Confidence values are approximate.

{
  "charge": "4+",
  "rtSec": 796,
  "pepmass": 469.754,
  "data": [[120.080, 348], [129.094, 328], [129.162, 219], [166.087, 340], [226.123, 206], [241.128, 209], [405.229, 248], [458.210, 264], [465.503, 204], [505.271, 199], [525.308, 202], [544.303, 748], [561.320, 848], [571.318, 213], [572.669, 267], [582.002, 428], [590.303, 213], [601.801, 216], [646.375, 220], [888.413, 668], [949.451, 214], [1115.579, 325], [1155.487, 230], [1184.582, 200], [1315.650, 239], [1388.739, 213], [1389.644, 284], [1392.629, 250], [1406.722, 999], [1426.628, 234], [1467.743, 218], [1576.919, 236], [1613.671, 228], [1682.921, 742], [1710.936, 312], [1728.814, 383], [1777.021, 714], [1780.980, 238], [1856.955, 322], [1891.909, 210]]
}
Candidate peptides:
#1 REFKLSKVWRDQHF	highly likely, 90%
Modified residues: none | Calculated mass: 1874.9904 Da | Intensity explained: 33% | Bond coverage: 5 of 13 | Stretches of unproven order: R1-K4, K7-V8, W9-H13
Labelled peaks:
mz,ion
120.080,immonium F
166.087,y1
405.229,a3
465.503,parent-NH3++++
561.320,b4
601.801,y9++
888.413,y6
1115.579,y8
1184.582,y9-H2O
1682.921,a13
1710.936,b13

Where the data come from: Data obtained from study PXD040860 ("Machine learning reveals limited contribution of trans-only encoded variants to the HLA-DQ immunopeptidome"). Organism: Homo sapiens. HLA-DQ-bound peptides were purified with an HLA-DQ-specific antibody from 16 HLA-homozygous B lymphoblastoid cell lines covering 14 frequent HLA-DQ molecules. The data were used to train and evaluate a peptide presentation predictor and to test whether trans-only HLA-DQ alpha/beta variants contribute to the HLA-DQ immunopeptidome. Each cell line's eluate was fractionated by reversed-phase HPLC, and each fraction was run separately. Sample conditions: run type: fraction series; material: HLA-homozygous B lymphoblastoid cells; medium: RPMI with 15% fetal bovine serum and sodium pyruvate; extract: HLA-DQ-bound peptides (SPVL3 antibody affinity eluate); fraction: RP-HPLC fraction 21. Keep in mind that nobody digested this sample with a protease before measuring it. Note that the instrument was TripleTOF 5600.